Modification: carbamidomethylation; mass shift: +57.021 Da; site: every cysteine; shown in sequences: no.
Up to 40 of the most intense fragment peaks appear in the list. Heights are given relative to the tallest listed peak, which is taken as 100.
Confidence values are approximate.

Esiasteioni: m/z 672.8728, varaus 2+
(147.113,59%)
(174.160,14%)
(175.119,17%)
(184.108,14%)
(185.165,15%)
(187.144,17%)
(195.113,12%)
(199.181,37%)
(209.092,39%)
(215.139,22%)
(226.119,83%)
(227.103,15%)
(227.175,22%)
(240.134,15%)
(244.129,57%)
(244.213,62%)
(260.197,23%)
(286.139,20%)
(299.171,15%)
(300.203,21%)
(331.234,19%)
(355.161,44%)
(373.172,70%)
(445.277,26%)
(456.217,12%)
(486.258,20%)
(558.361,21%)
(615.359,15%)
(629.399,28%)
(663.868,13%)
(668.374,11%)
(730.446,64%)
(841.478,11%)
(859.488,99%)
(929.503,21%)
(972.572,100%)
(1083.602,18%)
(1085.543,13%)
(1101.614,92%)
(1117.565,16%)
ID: DKELETALNALK [secure, 99%]
Molecular formula: C58H101N15O21 | Matched intensity: 70% | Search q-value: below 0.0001
Interpreted peaks:
147.113	y1+
226.119	b2-H2O+
227.103	b2-NH3+
244.129	b2+
260.197	y2+
299.171	int(ALN)
331.234	y3+
355.161	b3-H2O+
373.172	b3+
445.277	y4+
486.258	b4+
558.361	y5+
615.359	y11++
629.399	y6+
663.868	precursor-H2O++
730.446	y7+
841.478	y8-H2O+
859.488	y8+
972.572	y9+
1083.602	y10-H2O+
1085.543	b10+
1101.614	y10+

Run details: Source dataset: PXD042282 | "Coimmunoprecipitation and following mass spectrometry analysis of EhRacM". The analysed material came from Entamoeba histolytica HM-1:IMSS. Experimental condition: strain: HM-1:IMSS; material: trophozoites; genotype: HA-EhRacM overexpression; treatment: DSP crosslinking; medium: BIS medium; extract: anti-HA co-immunoprecipitation eluate. Digestion was done with trypsin. Acquisition was done on Orbitrap Fusion Lumos.